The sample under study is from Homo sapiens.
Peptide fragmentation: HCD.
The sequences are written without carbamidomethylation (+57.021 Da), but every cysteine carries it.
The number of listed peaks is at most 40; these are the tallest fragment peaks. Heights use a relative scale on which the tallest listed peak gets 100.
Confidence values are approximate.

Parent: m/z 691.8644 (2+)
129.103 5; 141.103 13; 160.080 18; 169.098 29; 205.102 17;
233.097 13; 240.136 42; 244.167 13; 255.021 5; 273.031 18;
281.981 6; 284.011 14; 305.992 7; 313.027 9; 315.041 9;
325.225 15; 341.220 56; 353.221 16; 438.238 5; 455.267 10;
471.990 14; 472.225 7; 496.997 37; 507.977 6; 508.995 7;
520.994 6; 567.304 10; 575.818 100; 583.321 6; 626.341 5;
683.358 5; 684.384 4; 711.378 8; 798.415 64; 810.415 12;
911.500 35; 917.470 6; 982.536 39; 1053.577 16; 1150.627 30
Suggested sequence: MTPAAISQQNPPK, 99%
Chemical formula: C59H99N17O19S
Monoisotopic mass: 1381.7024 Da
Mass error: +8.6 ppm
Neutral mass: 1381.714 Da
What each peak is: 575.818 = y11++ | 798.415 = y7 | 341.220 = y3 | 240.136 = internal PAA | 982.536 = y9 | 911.500 = y8 | 1150.627 = y11 | 169.098 = internal PA | 205.102 = a2 | 1053.577 = y10 | 353.221 = internal PAAI | 233.097 = b2 | 244.167 = y2 | 141.103 = internal PA-CO | 455.267 = y4 | 567.304 = b6-H2O | 711.378 = y6 | 472.225 = b5 | 583.321 = y5 | 626.341 = y12++ | 438.238 = y4-NH3 | 129.103 = y1-H2O